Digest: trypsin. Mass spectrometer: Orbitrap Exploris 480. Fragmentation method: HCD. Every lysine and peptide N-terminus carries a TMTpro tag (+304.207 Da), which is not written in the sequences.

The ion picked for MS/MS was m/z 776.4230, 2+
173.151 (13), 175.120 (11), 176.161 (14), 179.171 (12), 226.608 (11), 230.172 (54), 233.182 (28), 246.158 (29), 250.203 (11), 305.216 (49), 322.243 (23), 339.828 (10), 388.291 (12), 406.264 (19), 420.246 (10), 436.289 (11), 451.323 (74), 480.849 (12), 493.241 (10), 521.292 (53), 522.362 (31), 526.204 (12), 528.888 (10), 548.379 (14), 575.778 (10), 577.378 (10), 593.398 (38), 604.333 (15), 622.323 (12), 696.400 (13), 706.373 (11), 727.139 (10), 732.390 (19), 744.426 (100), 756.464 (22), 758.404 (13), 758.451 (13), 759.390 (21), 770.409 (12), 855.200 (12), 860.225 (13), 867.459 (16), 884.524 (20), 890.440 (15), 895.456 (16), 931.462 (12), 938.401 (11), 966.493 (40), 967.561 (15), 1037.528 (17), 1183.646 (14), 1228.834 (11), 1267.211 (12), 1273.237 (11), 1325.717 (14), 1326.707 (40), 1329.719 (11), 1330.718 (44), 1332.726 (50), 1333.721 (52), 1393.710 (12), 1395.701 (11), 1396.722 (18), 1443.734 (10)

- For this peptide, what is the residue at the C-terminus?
  Lysine, i.e. K.

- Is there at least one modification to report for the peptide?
  Yes, the peptide carries oxidation on M3.

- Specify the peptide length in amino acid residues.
  8 residues in total.

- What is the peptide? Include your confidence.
  TDM[Oxidation]QYAAK, 0.99

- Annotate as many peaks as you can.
  305.216  cleaved tag
406.264  b1
451.323  y1
521.292  b2
522.362  y2
593.398  y3
604.333  b3-CH4SO
732.390  b4-CH4SO
744.426  p-CH4SO²⁺
756.464  y4
884.524  y5
895.456  b5-CH4SO
966.493  b6-CH4SO
967.561  y6-CH4SO
1037.528  b7-CH4SO